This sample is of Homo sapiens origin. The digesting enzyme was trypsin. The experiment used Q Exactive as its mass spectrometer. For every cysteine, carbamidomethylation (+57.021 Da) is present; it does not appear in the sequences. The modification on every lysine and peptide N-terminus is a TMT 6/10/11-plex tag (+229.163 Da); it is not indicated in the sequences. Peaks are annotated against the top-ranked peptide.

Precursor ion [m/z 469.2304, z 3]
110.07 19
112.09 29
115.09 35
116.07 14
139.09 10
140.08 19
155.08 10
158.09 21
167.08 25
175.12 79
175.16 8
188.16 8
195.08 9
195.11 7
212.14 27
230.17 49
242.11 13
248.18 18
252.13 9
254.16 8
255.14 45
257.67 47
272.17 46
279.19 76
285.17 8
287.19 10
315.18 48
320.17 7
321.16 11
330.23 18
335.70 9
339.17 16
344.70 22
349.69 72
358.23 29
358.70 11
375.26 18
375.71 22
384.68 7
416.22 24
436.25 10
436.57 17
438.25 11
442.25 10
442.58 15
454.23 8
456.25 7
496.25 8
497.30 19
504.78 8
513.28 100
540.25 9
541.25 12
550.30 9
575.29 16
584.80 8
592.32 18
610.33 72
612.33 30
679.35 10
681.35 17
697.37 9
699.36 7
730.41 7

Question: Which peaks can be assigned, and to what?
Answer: 175.12 [y1], 272.17 [y2], 416.22 [y4], 513.28 [y5], 610.33 [y6], 287.19 [b1], 358.23 [b2], 257.67 [b3^2+], 315.18 [b4^2+], 158.09 [y1-NH3], 254.16 [y2-H2O], 255.14 [y2-NH3], 496.25 [y5-NH3], 592.32 [y6-H2O], 679.35 [y7-H3PO4], 497.30 [b3-NH3], 612.33 [b4-NH3], 349.69 [b5-H3PO4^2+], 330.23 [a2], 436.57 [parent-H3PO4^3+], 155.08 [internal PG], 195.11 [internal PP], 242.11 [internal PGS], 252.13 [internal PPG], 339.17 [internal PPGS], 112.09 [imm. R-NH3], 230.17 [whole tag]

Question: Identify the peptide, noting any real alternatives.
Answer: GARDS[Phospho]PPGSPR
Estimated confidence: almost certain, 99%

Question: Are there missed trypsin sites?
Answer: No cut occurred after R3, so the count is 1.